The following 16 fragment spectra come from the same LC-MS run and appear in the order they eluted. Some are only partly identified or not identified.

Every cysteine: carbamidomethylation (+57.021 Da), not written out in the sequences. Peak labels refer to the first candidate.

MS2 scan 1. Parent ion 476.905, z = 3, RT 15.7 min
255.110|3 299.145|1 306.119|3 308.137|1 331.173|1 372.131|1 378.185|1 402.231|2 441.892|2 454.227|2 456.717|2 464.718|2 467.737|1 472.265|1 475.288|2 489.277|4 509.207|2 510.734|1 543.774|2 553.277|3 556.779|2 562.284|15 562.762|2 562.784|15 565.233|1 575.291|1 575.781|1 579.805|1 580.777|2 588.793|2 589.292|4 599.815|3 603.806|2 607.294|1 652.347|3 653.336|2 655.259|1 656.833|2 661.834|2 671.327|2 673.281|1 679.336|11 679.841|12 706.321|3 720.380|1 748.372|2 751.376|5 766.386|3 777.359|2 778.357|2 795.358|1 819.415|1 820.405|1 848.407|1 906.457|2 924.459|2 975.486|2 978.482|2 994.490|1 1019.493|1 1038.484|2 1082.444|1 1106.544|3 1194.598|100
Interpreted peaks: y10 1194.598, y9++ M+1 562.784, y9++ 562.284, y11++ M+1 679.841, y11++ 679.336, y4 489.277, y10-NH3++ 589.292, y6 766.386, y9-H2O++ 553.277, y5 652.347, y9-NH3 1106.544, y10-H2O++ 588.793, b7 777.359, y6-H2O 748.372, y8-NH3 1019.493
First choice: AYASNRNYLSNR - almost certain

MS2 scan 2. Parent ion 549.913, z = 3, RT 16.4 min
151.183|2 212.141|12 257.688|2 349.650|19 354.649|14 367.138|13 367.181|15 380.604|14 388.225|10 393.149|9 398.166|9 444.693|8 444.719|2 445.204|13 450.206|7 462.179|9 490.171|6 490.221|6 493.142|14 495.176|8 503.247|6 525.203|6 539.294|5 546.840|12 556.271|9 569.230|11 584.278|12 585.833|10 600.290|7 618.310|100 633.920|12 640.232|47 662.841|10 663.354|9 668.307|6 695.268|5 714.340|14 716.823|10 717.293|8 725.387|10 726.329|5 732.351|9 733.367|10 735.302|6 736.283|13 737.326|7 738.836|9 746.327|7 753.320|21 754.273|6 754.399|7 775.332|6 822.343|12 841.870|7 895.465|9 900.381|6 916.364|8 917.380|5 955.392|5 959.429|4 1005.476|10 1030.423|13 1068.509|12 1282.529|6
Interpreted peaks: y6 618.310, b6 640.232, b7 753.320, y7-H2O 714.340, b9 1030.423, int(HND) 367.138, b7-NH3 736.283, b4-H2O 393.149, y7 732.351, y6-H2O 600.290, b5 525.203, b7-H2O 735.302, y5-H2O 503.247
First choice: GSEHNDLYNPDGTTK - highly likely

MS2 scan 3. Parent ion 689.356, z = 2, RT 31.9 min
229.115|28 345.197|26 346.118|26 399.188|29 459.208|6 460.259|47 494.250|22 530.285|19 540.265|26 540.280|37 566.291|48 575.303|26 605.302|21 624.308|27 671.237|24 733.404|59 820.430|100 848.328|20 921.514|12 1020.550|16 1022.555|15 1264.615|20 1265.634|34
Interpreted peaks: y7 820.430, y6 733.404, y10-H2O++ 566.291, y8++ 460.259, b2 229.115, y11-NH3++ 624.308, b5-H2O 540.265, y10++ 575.303, y5 605.302, y11 1264.615, y9 1020.550, b4 459.208
First choice: LDETVSKMEAVR - almost certain

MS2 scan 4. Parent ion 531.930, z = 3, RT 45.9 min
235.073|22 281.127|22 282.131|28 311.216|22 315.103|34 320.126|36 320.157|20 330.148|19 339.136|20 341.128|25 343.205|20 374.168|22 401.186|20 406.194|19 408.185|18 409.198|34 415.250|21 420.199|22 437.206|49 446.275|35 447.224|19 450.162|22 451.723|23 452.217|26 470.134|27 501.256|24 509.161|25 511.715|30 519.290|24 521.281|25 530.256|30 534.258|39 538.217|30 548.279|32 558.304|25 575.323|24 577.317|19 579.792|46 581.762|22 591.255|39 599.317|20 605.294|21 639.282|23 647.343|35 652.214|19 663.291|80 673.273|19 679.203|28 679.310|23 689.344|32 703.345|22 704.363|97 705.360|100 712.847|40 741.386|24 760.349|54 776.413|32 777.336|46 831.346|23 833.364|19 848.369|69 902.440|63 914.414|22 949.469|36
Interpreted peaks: y6 663.291, y8 848.369, b4 437.206, y7 777.336, b5 534.258, b3-H2O 320.126, b6 647.343, y5-H2O 530.256, y8-NH3 831.346, int(SYVP) 447.224
First choice: SSYVPLVANDSAENK - highly likely

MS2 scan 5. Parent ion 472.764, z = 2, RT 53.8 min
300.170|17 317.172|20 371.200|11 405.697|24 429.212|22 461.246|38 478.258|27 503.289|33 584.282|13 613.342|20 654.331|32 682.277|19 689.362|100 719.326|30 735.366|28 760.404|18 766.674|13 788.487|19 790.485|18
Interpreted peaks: y5 689.362, y4 503.289, int(WLE) 429.212, y6 760.404
First choice: ALAWLENK - highly likely

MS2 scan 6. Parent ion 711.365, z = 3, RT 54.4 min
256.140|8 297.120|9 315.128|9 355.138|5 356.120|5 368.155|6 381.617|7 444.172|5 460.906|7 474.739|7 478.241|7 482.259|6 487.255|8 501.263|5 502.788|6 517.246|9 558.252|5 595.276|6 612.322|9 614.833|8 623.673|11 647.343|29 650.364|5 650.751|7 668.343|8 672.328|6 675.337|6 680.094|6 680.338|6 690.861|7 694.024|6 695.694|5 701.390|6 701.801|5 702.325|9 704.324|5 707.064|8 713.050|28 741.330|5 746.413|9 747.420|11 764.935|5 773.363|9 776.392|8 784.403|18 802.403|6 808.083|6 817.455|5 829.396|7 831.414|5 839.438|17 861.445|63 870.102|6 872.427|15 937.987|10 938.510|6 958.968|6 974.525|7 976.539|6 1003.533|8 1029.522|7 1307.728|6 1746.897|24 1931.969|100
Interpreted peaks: y18 1931.969, y8 861.445, y6 647.343, y16 1746.897, b17++ 872.427, y17++ 937.987, int(GQE) 315.128, int(GQE-H2O) 297.120, y7 746.413, y9 974.525, b10 1029.522, y13++ 701.390, int(GQEE) 444.172
First choice: SIGQEESKGIEIDVNGSITR - almost certain

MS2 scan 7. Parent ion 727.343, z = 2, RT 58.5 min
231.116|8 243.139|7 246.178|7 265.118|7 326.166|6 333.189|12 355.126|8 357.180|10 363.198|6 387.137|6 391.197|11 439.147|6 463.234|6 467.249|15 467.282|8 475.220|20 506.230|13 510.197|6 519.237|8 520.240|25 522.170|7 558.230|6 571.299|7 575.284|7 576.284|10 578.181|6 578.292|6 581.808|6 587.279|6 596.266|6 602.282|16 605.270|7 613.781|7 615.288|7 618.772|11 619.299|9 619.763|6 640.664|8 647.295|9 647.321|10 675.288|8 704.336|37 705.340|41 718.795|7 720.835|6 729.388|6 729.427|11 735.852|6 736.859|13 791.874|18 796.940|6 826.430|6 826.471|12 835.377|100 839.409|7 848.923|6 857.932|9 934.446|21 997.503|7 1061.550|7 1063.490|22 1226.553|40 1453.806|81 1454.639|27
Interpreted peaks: y7 835.377, y10 1226.553, y6 704.336, b4 520.240, y9 1063.490, y8 934.446, b5-NH3 602.282, y2 333.189, b3 391.197, y5 647.321, y4 576.284, y10-NH3++ 605.270, y10++ 613.781, a3 363.198
First choice: INYEVMGANEWK - almost certain

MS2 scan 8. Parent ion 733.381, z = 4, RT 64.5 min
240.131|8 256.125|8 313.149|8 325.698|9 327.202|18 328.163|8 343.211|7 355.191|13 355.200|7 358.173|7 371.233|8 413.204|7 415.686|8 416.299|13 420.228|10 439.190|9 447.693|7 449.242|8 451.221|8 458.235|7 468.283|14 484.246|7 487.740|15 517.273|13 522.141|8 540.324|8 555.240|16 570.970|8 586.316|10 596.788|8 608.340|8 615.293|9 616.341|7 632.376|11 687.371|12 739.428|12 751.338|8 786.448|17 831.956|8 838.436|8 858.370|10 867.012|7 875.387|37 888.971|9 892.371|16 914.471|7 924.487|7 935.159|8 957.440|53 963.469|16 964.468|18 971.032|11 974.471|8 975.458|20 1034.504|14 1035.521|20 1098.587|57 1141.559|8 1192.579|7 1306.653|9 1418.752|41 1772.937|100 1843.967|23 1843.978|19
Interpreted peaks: y17 1772.937, b8-NH3 957.440, y13 1418.752, b7 875.387, y18 1843.967, y8 M+1 964.468, y8 963.469, int(PNDEV) 555.240, b8++ 487.740, y9 1034.504, int(PGTVI) 468.283, y3 416.299, b4 517.273, y5 632.376, b7-NH3 858.370, b3 420.228, b2-NH3 240.131, b10-NH3 1141.559, y16++ 838.436, b8 974.471, y11++ 596.788, int(PGTV) 355.200, y11 1192.579
First choice: QKYPNDEVIAPGTVIISAAGNCTDIRK - almost certain
Looks chimeric with: GVITDSDGM(ox)PLPGASVAVQGGQK, 3+, precursor 734.03. Ions: y6 616.341, y8 786.448, b9 892.371, y12 1098.587

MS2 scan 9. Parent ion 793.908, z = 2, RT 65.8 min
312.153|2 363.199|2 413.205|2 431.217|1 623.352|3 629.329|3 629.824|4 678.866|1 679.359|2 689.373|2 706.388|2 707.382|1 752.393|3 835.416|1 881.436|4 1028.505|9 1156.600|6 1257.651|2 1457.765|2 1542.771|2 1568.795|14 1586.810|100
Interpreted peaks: p 1586.810, y8 1028.505, y9 1156.600, y7 881.436, y6 752.393, y10++ 629.329, y5 623.352, y12 1457.765, b4-H2O 413.205, b3-H2O 312.153, y10 1257.651, y3 363.199, b4 431.217, y11++ 678.866, b7 835.416
First choice: ETVTKFEEFLTSR - almost certain

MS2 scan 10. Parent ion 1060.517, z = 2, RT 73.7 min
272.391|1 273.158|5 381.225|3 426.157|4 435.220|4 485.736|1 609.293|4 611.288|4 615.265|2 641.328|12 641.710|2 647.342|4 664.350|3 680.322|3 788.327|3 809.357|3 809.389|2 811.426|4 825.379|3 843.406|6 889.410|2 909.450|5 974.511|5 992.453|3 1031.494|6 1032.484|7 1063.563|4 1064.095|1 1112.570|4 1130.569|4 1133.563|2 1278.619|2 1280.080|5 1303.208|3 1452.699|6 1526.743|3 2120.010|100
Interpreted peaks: p 2120.010, y15++ 843.406, y9 1031.494, y10-H2O 1112.570, b4 435.220, y10 1130.569, y6 664.350, y3 381.225, b8-H2O 825.379
First choice: SALYYASSFVGYFPADHPK - highly likely

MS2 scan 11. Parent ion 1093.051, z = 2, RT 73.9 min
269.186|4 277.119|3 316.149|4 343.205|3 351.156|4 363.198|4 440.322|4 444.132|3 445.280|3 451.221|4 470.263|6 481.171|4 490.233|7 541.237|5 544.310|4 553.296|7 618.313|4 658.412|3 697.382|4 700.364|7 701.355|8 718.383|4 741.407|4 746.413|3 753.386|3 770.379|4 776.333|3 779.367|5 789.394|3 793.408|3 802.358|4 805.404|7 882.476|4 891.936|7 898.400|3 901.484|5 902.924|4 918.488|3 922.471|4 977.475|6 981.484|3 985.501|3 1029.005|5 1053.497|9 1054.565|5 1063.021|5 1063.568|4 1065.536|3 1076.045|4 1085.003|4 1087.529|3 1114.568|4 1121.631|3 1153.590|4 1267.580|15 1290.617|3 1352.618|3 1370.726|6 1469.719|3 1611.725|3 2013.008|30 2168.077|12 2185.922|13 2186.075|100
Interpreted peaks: y18 2013.008, y11 1267.580, y9 1053.497, b8 805.404, b6-H2O 553.296, b7-H2O 700.364, b5 470.263, int(SID) 316.149, b7 718.383, b11-H2O 1114.568, y6 753.386, b9 918.488
First choice: TAPLSTFSIDVDNASYTNIR - highly likely

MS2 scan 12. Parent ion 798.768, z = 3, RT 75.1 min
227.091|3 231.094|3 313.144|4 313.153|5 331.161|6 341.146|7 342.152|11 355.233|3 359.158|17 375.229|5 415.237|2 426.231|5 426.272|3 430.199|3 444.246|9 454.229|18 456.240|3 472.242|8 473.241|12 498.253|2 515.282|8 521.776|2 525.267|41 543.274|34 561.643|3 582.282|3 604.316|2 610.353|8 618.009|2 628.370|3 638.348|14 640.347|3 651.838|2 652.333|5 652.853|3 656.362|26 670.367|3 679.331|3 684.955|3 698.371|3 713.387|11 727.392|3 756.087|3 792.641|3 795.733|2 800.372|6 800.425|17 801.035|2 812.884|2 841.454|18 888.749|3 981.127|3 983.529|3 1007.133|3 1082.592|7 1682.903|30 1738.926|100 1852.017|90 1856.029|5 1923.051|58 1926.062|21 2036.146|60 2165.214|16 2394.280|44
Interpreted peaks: y16 1738.926, y17 1852.017, y19 2036.146, y18 1923.051, p 2394.280, b6-H2O 525.267, b6 543.274, b7 656.362, b5-H2O 454.229, y15++ 841.454, b4 359.158, y7 800.425, b7-H2O 638.348, y4-NH3 473.241, b8 713.387, a5 444.246, b5 472.242, a6 515.282, b4-H2O 341.146, y21++ 1082.592, a4 331.161, y3 375.229, a7 628.370, int(LAIG) 355.233, b2 231.094, int(PMLQGL) 640.347, y5 604.316, y9++ 521.776
First choice: ETGALAIGPMLQGLNKPVNDLSR - highly likely

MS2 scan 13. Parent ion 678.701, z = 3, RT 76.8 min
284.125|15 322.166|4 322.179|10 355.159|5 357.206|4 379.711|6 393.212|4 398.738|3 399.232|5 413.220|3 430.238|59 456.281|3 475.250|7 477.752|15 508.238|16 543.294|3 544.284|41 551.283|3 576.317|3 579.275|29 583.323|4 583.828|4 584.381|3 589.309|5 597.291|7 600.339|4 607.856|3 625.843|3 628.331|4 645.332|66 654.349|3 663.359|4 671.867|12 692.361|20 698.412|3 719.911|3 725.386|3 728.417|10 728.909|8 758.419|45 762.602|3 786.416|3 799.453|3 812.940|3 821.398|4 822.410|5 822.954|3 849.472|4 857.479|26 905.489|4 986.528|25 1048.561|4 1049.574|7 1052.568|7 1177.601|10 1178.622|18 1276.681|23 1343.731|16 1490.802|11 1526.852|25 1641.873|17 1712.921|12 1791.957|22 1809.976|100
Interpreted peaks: y17 1809.976, y6 645.332, y4 430.238, y7 758.419, y5 544.284, b6 579.275, y8 857.479, y9 986.528, y14 1526.852, b12 1276.681, y17-H2O 1791.957, b7 692.361, y15 1641.873, b5 508.238, int(PAD) 284.125, y12++ 671.867, y16 1712.921, b14 1490.802, b11 1177.601, b3 322.179, y13++ 728.417, int(PADAIE) 597.291, b9++ 475.250, y7++ 379.711, b11++ 589.309, int(PADA) 355.159, y17++ 905.489, b8 821.398, y12-NH3++ 663.359, b10 1048.561, b4 393.212, a6 551.283, y4-NH3 413.220, y10++ 543.294, y13-NH3++ 719.911, y15-NH3++ 812.940, int(KVEV) 456.281
First choice: (pyro)-QLPADAIEKVEVITNPSAR - almost certain

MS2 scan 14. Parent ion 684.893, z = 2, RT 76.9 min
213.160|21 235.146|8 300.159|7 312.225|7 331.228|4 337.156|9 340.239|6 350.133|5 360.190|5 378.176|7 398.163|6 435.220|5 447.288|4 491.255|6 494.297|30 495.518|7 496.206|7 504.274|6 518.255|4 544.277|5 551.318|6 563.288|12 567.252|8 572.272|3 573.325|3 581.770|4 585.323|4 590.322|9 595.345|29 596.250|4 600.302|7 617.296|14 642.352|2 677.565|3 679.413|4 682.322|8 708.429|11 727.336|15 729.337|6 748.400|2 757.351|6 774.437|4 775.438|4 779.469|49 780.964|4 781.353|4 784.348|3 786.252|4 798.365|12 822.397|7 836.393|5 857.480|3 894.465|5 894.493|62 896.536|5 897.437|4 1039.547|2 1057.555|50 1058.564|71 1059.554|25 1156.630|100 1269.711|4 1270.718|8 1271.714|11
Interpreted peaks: y10 1156.630, y8 894.493, y9 1057.555, y7 779.469, y4 494.297, y5 595.345, b2 213.160, y6 708.429, b5 590.322, b3 312.225, int(YDA) 350.133, y11 1269.711, b7 774.437, b8-H2O 857.480, y9-H2O 1039.547
First choice: VLVYDALTYALK - almost certain

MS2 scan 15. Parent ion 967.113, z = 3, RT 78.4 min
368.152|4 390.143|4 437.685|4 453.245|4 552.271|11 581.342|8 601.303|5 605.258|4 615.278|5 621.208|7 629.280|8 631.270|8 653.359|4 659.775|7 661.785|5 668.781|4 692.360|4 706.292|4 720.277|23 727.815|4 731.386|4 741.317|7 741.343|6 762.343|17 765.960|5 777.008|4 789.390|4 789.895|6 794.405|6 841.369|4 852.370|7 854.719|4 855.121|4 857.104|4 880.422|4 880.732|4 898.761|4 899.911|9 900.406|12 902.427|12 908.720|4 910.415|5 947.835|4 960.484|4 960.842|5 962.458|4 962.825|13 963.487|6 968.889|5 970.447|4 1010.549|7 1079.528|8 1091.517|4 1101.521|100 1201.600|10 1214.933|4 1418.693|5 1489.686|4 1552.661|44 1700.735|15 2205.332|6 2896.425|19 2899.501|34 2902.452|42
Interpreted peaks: y9 1101.521, b14 1552.661, b6 720.277, b5 621.208, int(PGMVTE) 615.278, y12 1418.693, int(QM(ox)N) 390.143
First choice: AQM(ox)NCVPGMVTEFAFVPTYTTAEYR - about even

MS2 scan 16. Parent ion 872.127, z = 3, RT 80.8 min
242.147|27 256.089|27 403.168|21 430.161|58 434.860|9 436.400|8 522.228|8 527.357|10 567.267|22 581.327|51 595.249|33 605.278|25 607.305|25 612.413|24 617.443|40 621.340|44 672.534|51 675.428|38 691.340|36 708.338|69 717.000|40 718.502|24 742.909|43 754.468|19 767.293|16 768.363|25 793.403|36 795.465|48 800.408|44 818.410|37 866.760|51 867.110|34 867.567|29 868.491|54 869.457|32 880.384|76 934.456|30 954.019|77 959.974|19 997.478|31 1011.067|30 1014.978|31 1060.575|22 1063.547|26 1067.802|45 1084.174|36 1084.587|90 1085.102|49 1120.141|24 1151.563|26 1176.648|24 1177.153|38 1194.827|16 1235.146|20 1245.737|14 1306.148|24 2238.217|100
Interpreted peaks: y20 2238.217, y17++ 954.019, b9 880.384, b7 708.338, y22++ M+1 1177.153, b6 595.249, y8 867.567, y22++ 1176.648, y11 1245.737, y5 527.357
First choice: FDGGAFLGDFDVKTNYLNIPVLAK - highly likely

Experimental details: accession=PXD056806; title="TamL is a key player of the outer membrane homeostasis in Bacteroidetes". The sample is from Flavobacterium johnsoniae. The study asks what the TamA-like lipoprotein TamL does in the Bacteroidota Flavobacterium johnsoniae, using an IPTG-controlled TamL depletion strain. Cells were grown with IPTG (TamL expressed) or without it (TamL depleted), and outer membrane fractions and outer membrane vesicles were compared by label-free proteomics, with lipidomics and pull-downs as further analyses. Digestion was done with trypsin. Measured on timsTOF Pro.